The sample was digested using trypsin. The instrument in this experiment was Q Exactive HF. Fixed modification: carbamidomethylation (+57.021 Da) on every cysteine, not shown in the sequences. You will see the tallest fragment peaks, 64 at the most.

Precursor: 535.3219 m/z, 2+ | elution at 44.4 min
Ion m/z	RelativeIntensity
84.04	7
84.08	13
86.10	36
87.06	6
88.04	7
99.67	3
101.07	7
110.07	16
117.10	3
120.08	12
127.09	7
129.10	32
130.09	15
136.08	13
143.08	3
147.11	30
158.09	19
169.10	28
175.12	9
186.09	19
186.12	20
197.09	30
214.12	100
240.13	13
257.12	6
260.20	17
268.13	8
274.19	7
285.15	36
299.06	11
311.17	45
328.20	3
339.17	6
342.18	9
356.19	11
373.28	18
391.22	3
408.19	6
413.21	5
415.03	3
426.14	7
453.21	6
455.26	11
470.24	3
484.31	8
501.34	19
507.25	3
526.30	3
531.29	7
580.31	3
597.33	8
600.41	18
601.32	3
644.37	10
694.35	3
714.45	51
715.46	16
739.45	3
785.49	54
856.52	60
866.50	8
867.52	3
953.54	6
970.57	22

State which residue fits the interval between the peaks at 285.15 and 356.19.
The gap is 71.04, which matches alanine (A), residue mass 71.04.

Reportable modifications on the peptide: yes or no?
No modification to report.

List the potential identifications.
VNAANVQLLK 0.99

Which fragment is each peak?
84.04 imm Q-17, 84.08 imm K-17, 86.10 imm L/I, 87.06 imm N, 101.07 imm Q, 129.10 y1-18, 130.09 y1-17, 143.08 int(AA), 147.11 y1, 158.09 int(NA-28), 186.09 int(NA), 186.12 a2, 197.09 b2-17, 214.12 b2, 257.12 int(NAA), 260.20 y2, 268.13 b3-17, 285.15 b3, 328.20 a4, 339.17 b4-17, 342.18 int(NVQ), 356.19 b4, 373.28 y3, 413.21 int(ANVQ), 453.21 b5-17, 455.26 int(NVQL), 470.24 b5, 484.31 y4-17, 501.34 y4, 600.41 y5, 714.45 y6, 785.49 y7, 856.52 y8, 953.54 y9-17, 970.57 y9

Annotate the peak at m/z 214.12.
m/z 214.12 is assigned as b2, that is, the first 2 residues (VN), charge 1+.

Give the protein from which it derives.
transketolase (100115215, A0A7M7GLR0), residues 2 to 11.

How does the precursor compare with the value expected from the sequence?
Expected m/z 535.3218; deviation +0.1 ppm.